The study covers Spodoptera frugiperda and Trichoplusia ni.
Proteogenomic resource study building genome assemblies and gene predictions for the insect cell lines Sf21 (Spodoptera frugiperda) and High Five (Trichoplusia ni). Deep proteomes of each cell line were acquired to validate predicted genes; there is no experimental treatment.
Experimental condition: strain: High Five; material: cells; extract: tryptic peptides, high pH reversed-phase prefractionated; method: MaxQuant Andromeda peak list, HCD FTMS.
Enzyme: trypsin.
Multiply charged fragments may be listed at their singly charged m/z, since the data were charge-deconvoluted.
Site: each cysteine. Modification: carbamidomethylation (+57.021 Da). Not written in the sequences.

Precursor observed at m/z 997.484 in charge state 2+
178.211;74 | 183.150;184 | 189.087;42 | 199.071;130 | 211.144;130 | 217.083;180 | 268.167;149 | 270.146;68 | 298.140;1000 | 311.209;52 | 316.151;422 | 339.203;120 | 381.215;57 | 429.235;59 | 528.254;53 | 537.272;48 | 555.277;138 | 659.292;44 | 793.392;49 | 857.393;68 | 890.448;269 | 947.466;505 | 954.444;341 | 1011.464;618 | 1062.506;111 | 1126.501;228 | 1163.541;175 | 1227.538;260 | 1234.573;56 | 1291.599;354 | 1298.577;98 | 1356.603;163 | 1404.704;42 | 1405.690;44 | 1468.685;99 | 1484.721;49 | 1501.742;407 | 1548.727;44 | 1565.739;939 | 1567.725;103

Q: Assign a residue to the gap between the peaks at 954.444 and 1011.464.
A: The distance between the peaks is 57.020, which fits the residue mass of glycine (G), 57.021.

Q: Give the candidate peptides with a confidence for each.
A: DTVLPLGATDGPPTMM(ox)SFK
Probability correct: 90%
Could also be: DTVLPLGATDGPPTM(ox)MSFK (prob. 10%)
Too few site-determining ions to place the modification firmly.

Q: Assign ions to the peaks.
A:
y3: 381.215
y4: 528.254
y5: 659.292
y7: 857.393
y8: 954.444
y9: 1011.464
y10: 1126.501
y11: 1227.538
y12: 1298.577
y14: 1468.685
y15: 1565.739
b2: 217.083
b3: 316.151
b4: 429.235
y7-CH4SO: 793.392
y8-CH4SO: 890.448
y9-CH4SO: 947.466
y11-CH4SO: 1163.541
y12-CH4SO: 1234.573
y13-CH4SO: 1291.599
y15-CH4SO: 1501.742
b2-H2O: 199.071
b3-H2O: 298.140
a2: 189.087
internal LP-CO: 183.150
internal LP: 211.144
internal PLG: 268.167
internal PLGA: 339.203
internal PLGATD: 555.277

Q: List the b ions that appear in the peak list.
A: b2, b3 and b4.